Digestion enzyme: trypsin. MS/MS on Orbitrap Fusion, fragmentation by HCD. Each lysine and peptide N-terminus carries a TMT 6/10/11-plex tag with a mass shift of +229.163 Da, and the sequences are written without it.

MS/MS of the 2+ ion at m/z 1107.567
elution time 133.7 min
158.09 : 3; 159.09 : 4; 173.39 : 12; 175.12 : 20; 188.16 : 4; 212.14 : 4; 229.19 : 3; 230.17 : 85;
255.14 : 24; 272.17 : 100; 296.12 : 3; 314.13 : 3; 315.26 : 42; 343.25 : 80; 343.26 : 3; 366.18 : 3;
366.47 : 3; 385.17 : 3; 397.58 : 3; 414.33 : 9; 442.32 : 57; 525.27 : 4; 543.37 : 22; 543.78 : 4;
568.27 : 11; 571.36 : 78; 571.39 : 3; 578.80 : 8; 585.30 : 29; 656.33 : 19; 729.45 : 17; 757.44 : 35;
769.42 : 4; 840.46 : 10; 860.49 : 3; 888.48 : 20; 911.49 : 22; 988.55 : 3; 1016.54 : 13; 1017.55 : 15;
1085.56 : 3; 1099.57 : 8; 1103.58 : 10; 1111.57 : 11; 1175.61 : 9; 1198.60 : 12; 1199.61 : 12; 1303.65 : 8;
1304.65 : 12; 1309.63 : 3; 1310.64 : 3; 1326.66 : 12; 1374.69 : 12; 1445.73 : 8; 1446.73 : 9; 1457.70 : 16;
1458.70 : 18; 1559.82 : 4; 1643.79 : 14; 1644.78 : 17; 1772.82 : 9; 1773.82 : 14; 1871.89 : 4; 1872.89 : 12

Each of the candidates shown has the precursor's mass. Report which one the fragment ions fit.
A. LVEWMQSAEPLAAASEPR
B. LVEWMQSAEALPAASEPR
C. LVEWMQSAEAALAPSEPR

C, peptide LVEWMQSAEAALAPSEPR.

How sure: 0.90
Explained peaks: 272.17 is y2, 230.17 is whole tag, 343.25 is b1, 571.36 is b3, 442.32 is b2, 315.26 is a1, 757.44 is b4, 585.30 is y5, 255.14 is y2-NH3, 911.49 is y9, 543.37 is a3, 888.48 is b5, 175.12 is y1, 656.33 is y6, 1458.70 is y14 iso1, 729.45 is a4, 1644.78 is y15 iso1, 1457.70 is y14, 1017.55 is b6 iso1, 1773.82 is y16 iso1, 1643.79 is y15, 1016.54 is b6, 1199.61 is y12 iso1, 1198.60 is y12, 1374.69 is b10, 1326.66 is y13, 1304.65 is b9 iso1, 568.27 is y5-NH3, 1111.57 is y11, 840.46 is y8, 1103.58 is b7, 414.33 is a2, 1446.73 is b11 iso1, 1772.82 is y16, 1445.73 is b11, 1303.65 is b9, 159.09 is imm W, 769.42 is y7, 1871.89 is y17, 860.49 is a5, 1310.64 is y13-NH3 iso1, 1085.56 is b7-H2O, 314.13 is internal-PSE, 988.55 is a6, 296.12 is internal-PSE-H2O, 1309.63 is y13-NH3, 158.09 is y1-NH3, 385.17 is internal-APSE